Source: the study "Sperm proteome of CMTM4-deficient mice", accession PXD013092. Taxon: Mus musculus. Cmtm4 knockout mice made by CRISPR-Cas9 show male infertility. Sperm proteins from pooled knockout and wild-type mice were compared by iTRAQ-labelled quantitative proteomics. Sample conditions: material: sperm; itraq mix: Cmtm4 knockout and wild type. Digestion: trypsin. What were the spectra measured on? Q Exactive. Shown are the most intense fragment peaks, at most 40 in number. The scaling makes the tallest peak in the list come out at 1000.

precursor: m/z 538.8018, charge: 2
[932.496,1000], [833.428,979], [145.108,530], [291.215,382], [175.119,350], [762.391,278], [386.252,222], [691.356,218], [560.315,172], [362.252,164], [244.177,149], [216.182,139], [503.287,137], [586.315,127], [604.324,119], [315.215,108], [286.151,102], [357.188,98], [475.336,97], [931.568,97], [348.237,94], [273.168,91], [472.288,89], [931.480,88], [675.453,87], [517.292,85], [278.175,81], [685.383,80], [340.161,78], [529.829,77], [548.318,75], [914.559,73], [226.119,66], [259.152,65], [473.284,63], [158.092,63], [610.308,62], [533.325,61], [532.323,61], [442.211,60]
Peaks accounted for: tag ion at 145.108, y1-NH3 at 158.092, y1 at 175.119, a1 at 216.182, b1 at 244.177, y2-NH3 at 286.151, b2 at 315.215, y3-NH3 at 357.188, b3 at 386.252, y4 at 473.284, b4 at 517.292, y5 at 560.315, b5-H2O at 586.315, b5 at 604.324, b6-H2O at 685.383, y6 at 691.356, y7 at 762.391, y8 at 833.428
Proposed peptides:
  [+144.1021]-VAAMSVAQR, probability 0.99
Formula: C42[13C]3H81N14[15N]O13S | Precursor mass error: -3.7 ppm | Intensity explained: 56% | Bond coverage: 6 of 8 | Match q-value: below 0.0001 | Protein match: ATP-dependent RNA helicase DHX15 (Dhx15, O35286) | Protein positions: 196-204